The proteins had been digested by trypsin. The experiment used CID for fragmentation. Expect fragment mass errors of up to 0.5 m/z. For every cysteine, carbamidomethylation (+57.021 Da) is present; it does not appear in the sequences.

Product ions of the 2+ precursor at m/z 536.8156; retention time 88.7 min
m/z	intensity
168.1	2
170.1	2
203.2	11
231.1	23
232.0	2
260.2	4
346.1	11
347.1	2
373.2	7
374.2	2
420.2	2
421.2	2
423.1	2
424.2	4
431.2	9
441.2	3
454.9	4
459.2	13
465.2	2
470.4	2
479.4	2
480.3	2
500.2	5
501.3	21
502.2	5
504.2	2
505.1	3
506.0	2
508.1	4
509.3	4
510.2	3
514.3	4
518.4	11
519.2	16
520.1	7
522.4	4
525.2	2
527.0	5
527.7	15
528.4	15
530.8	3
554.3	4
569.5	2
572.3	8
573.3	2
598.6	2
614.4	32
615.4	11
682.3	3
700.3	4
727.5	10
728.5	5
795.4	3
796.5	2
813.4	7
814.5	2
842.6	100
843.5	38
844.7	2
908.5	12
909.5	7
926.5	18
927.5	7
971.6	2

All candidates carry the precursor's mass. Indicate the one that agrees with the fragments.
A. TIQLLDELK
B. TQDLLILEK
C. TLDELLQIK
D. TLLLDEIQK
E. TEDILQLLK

TEDILQLLK, labeled E. Count the b and y ions that match: 6 for A, 6 for B, 8 for C, 4 for D and 14 for E.

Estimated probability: 99%
Explained peaks:
842.6  y7
843.5  y7 13C
614.4  y5
231.1  b2
501.3  y4
926.5  b8
527.7  precursor-H2O^2
459.2  b4
908.5  b8-H2O
203.2  a2
346.1  b3
615.4  y5 13C
727.5  y6
431.2  a4
572.3  b5
373.2  y3
813.4  b7
927.5  b8 13C
728.5  y6 13C
502.2  y4 13C
260.2  y2
700.3  b6
554.3  b5-H2O
795.4  b7-H2O
682.3  b6-H2O
441.2  b4-H2O
814.5  b7 13C
573.3  b5 13C
374.2  y3 13C